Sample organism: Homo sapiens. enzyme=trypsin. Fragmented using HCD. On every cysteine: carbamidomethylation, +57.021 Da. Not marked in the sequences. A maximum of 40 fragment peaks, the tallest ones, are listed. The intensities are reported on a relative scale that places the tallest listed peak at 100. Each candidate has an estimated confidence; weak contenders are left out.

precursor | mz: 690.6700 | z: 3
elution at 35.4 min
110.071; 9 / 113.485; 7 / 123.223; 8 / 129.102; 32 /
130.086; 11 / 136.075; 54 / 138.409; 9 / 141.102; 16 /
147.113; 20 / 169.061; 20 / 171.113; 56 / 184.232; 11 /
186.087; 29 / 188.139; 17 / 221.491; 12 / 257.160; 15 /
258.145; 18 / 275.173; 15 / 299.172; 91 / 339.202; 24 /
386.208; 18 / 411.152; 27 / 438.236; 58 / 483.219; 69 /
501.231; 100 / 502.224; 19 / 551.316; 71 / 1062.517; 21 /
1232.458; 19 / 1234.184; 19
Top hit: LGQSDPAPLQ(deam)HQMDIYQK
Reliability: leaning, 80%
Alternatives: LGQSDPAPLQHQMDIYQK picked at isotope +1 (doubtful, 10%); LGQSDPAPLQHQ(deam)MDIYQK (doubtful, 5%)
Species: Homo sapiens
What each peak is (first sequence): y1 = 147.11, y2 = 275.17, y3 = 438.24, y4 = 551.32, y8 = 1062.52, b2 = 171.11, b3 = 299.17, b4 = 386.21, b5 = 501.23, y1-H2O = 129.10, y1-NH3 = 130.09, y2-H2O = 257.16, y2-NH3 = 258.15, b5-H2O = 483.22, int. GQ = 186.09, H immonium = 110.07, Y immonium = 136.08